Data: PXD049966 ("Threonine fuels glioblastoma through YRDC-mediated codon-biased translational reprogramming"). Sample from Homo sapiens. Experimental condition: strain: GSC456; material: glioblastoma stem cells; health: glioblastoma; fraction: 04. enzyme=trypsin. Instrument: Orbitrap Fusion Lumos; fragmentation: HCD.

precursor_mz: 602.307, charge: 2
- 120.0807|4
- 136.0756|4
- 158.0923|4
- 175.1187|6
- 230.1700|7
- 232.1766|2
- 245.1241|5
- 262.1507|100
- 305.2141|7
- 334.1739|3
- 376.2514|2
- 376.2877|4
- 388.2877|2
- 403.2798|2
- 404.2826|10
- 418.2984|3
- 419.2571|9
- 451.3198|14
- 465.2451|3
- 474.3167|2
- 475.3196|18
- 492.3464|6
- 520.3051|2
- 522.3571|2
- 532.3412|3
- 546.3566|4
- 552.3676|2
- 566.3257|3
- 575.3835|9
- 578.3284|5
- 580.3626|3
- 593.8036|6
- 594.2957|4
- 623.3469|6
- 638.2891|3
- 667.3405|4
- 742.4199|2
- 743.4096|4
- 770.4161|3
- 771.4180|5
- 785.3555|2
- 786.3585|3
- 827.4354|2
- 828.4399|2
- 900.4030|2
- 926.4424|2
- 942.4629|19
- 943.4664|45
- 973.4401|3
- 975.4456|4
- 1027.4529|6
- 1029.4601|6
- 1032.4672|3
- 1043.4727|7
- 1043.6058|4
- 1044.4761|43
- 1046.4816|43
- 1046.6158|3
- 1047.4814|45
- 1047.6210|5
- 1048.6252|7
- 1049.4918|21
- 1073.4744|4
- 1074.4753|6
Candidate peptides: {"(tmtpro)-NFGFGDSR": "99%"}
Molecular formula: C47[13C]7H79N13[15N]2O16
Calculated monoisotopic mass: 1202.6005 Da
Bonds covered: 7 of 7
Protein match: Heterogeneous nuclear ribonucleoproteins A2/B1 (HNRNPA2B1, P22626)
Peptide ends: one end was not made by the enzyme
Peak labels: 120.0807 imm(F), 158.0923 y(1)-NH3, 175.1187 y(1), 245.1241 y(2)-NH3, 262.1507 y(2), 305.2141 whole tag, 419.2571 b(1), 566.3257 b(2), 623.3469 b(3), 638.2891 y(6), 742.4199 a(4), 770.4161 b(4), 785.3555 y(7), 827.4354 b(5), 828.4399 b(5) 13C, 942.4629 b(6)